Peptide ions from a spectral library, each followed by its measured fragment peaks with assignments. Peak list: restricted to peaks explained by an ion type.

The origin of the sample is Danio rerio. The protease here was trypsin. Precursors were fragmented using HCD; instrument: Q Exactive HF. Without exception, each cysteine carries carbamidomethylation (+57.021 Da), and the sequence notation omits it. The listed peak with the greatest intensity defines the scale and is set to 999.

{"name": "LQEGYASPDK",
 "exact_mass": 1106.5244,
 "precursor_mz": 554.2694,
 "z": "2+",
 "productMz": [147.113, 225.123, 242.150, 359.192, 488.722, 517.267, 737.350, 866.383],
 "intensity": [231, 384, 484, 596, 384, 274, 442, 999],
 "annotation": ["y1", "b2-NH3", "b2", "y3", "y9-H2O^2", "y5", "y7", "y8"]}
Reliability: 0.99

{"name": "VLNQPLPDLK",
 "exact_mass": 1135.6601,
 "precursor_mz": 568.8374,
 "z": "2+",
 "productMz": [147.113, 185.165, 211.144, 213.088, 213.160, 228.134, 243.109, 260.197, 326.172, 327.203, 356.193, 396.734, 423.224, 438.231, 454.266, 455.262, 472.278, 585.366, 682.414, 793.453, 907.490, 924.517],
 "intensity": [130, 483, 44, 45, 277, 73, 325, 282, 85, 131, 55, 48, 76, 40, 70, 79, 580, 35, 999, 200, 70, 322],
 "annotation": ["y1", "a2", "int(PL)", "int(PD)", "b2", "int(LN)", "int(NQ)", "y2", "int(LPD)", "b3", "int(LNQ)", "y7-H2O^2", "int(PLPD)", "b4-NH3", "y4-H2O", "b4", "y4", "y5", "y6", "y7-NH3", "y8-NH3", "y8"]}
Reliability: 0.99